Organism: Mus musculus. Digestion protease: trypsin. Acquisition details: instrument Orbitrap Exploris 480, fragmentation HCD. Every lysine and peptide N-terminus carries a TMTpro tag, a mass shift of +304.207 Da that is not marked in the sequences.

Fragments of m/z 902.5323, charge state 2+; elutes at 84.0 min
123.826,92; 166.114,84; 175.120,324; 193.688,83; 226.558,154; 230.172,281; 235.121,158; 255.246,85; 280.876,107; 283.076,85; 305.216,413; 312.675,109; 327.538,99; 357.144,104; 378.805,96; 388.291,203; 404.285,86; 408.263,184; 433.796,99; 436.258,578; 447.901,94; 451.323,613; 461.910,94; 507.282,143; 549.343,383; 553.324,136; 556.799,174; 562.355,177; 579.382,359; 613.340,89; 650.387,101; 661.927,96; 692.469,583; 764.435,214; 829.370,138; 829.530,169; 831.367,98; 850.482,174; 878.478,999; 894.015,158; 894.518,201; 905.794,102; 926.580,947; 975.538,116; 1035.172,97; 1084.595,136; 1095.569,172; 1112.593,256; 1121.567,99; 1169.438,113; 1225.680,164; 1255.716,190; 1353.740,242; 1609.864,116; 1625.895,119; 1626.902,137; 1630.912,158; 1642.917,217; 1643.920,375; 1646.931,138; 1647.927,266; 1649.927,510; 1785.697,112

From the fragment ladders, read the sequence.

With a charge of 2+, the precursor at m/z 902.5323 amounts to 1803.050 Da as a neutral molecule.

The y ions, taken from the C-terminus, build up from water plus a proton (19.018):
y1 451.323: +432.305 = K(+304.21)
y2 579.382: +128.059 = Q
y3 692.469: +113.087 = L/I
y4 829.530: +137.061 = H
y5 926.580: +97.050 = P
y ion 1255.716: +329.136 = a gap of unknown composition
From the end of the y ladder to the whole peptide (MH+): 548.34 = perhaps F + P, or L/I + M, after taking off the terminal +304.21 (order unknown)

In the b series, reading runs from the N-terminus and begins at a proton (1.007):
b1 436.258: +435.251 = M with the terminal +304.21
b2 549.343: +113.085 = L/I
b3 650.387: +101.044 = T
b4 764.435: +114.048 = N
b5 878.478: +114.043 = N
b6 975.538: +97.060 = P
b7 1112.593: +137.055 = H
b8 1225.680: +113.087 = L/I
b9 1353.740: +128.060 = Q
From the end of the b ladder to the whole peptide (MH+, less water): 432.31 = K(+304.21)

With a calculated mass of 1803.032 Da, MITNNPHLQK is the matched peptide. The mass differences alone cannot distinguish L from I.

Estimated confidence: 0.99
What each peak is:
  878.478 b5
  926.580 y5
  451.323 y1
  692.469 y3
  436.258 b1
  305.216 cleaved tag
  549.343 b2
  579.382 y2
  1112.593 b7
  1353.740 b9
  764.435 b4
  894.518 precursor-NH3 2+ 13C
  1255.716 y8
  408.263 a1
  562.355 y2-NH3
  850.482 a5
  556.799 b7 2+
  1095.569 b7-NH3
  829.530 y4
  1225.680 b8
  235.121 internal PH
  894.015 precursor-NH3 2+
  1084.595 a7
  975.538 b6
  650.387 b3
  613.340 b8 2+